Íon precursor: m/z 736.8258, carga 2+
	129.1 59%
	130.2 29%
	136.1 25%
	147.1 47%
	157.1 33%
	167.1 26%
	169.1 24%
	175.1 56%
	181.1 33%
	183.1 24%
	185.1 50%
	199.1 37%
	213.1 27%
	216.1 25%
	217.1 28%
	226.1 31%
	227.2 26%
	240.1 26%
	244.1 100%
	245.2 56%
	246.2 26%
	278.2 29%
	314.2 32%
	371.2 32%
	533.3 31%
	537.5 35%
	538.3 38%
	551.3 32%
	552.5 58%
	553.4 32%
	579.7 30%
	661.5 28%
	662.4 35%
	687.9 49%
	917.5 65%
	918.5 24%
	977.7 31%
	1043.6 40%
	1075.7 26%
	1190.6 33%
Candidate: no peptide assigned

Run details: The sample was obtained from Mus musculus. Instrument for these spectra: Orbitrap Fusion Lumos. Low-resolution MS/MS; allow 0.5 m/z on fragment masses.